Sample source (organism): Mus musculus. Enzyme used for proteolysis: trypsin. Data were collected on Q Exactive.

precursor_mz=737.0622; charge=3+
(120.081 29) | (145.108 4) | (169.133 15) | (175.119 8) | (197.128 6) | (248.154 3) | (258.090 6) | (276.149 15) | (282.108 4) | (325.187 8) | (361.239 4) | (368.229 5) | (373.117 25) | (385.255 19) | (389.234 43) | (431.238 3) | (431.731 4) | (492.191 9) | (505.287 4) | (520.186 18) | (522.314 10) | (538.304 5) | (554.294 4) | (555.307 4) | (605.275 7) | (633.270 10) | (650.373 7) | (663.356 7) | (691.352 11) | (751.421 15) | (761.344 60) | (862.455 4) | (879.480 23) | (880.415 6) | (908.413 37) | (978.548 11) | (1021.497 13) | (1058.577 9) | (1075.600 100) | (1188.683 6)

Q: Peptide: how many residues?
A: Peptide length = 17 residues.

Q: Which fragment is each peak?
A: 120.081 -> F immonium, 145.108 -> tag ion, 169.133 -> int(PV-CO), 175.119 -> y1, 197.128 -> int(PV), 248.154 -> a1, 258.090 -> int(PC(cam)), 276.149 -> b1, 325.187 -> int(PVQ), 361.239 -> a2, 368.229 -> y3-NH3, 373.117 -> int(PC(cam)D), 385.255 -> y3, 389.234 -> b2, 431.238 -> y7-H2O++, 431.731 -> y7-NH3++, 505.287 -> y4-NH3, 520.186 -> int(PC(cam)DF), 522.314 -> y4, 538.304 -> y9++, 554.294 -> int(PVQTQ), 633.270 -> int(PC(cam)DFL), 650.373 -> y5, 691.352 -> int(PVQTQH), 751.421 -> y6, 761.344 -> b5, 862.455 -> y14++, 879.480 -> y7, 880.415 -> a6, 908.413 -> b6, 978.548 -> y8, 1021.497 -> b7, 1058.577 -> y9-NH3, 1075.600 -> y9, 1188.683 -> y10

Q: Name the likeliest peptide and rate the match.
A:
1. (itraq4)-MIPC(cam)DFLIPVQTQHPIR (0.99)